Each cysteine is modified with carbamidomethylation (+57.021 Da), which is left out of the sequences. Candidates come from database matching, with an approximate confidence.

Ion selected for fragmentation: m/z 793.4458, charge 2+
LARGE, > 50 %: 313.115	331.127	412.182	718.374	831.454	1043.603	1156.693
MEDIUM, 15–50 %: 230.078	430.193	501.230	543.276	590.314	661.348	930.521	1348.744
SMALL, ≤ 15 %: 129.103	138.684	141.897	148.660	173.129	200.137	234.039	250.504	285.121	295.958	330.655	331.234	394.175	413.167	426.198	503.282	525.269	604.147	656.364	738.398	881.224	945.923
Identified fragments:
ion	m/z
y3 +LAK	331.234
y5 +GD	503.282
y6 +S	590.314
y7 +A	661.348
y8 +G	718.374
y9 +L	831.454
y10 +V	930.521
y11 +I	1043.603
y12 +I	1156.693
b2 +DN	230.078
b3 +T	331.127
b4 +V	430.193
b5 +I	543.276
b6 +I	656.364
y1-H2O	129.103
y2-H2O	200.137
b3-H2O	313.115
b4-H2O	412.182
b4-NH3	413.167
b5-H2O	525.269
b7-NH3	738.398
Interpretation: DNTVIIVLGASGDLAK, probability 99%
Calculated monoisotopic mass: 1584.8723 Da
Explained intensity: 82%
Bonds covered: 11 of 15
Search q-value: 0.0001
Protein match: Glucose-6-phosphate 1-dehydrogenase (BJF96_g4706, A0A2J8CK83)
Residues: 15-30
Protein's organism: Verticillium dahliae
Measured neutral mass: 1584.877 Da
Stretches of unproven order: D1-N2, G12-D13, L14-K16

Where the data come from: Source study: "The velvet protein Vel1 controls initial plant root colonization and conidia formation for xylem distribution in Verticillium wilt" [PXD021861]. The biological source of the sample is Verticillium dahliae JR2. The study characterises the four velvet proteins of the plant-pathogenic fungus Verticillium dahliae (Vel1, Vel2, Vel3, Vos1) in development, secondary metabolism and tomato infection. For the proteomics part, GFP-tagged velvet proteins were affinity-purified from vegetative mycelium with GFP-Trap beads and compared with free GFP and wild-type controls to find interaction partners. Experimental condition: strain: JR2; material: mycelium; medium: potato dextrose medium; time: 72 h growth; extract: GFP-Trap affinity pull-down. For digestion, trypsin was used. MS instrument: Q Exactive HF. Where isotope peaks gave a fragment's charge, it was converted to its singly charged m/z.